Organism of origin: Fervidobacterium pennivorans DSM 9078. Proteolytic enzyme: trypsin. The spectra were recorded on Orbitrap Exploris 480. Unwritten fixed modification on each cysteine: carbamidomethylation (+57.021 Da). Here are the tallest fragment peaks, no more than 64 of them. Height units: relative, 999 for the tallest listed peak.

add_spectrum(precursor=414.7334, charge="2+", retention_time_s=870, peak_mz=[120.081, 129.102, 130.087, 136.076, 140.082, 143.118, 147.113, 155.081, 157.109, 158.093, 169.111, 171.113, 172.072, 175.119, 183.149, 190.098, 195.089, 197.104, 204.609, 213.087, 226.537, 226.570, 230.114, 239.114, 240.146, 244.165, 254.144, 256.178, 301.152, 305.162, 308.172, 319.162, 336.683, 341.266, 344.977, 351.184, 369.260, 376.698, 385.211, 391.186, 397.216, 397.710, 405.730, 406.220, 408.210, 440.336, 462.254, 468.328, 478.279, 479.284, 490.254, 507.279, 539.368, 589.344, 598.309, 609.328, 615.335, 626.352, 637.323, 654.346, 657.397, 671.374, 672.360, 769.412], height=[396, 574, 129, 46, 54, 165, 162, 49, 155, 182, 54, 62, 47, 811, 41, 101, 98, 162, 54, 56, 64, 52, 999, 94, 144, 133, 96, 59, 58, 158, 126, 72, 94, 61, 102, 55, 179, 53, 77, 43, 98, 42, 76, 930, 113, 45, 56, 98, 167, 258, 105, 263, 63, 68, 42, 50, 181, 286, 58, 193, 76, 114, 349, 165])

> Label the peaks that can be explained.
Imm-F = 120.081 | y1-H2O = 157.109 | y1-NH3 = 158.093 | y1 = 175.119 | GH internal = 195.089 | b2-NH3 = 197.104 | b4++ = 204.609 | b5++ = 254.144 | y2-NH3 = 305.162 | y5++ = 308.172 | b6-NH3++ = 319.162 | y6++ = 336.683 | b4-NH3 = 391.186 | precursor-H2O++ = 405.730 | precursor-NH3++ = 406.220 | b4 = 408.210 | y4 = 478.279 | a5 = 479.284 | b5-NH3 = 490.254 | b5 = 507.279 | y5-NH3 = 598.309 | y5 = 615.335 | a6 = 626.352 | b6-NH3 = 637.323 | b6 = 654.346 | y6 = 672.360

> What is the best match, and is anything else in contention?
RGHGVFR 0.99

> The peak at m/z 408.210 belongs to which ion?
The annotation at m/z 408.210 is b4, which stands for the first 4 residues (RGHG), charge 1+.

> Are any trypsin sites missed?
After R1; 1 in total.

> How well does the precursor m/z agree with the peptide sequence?
The theoretical value, m/z 414.7330, yields a relative error of +1.0 ppm.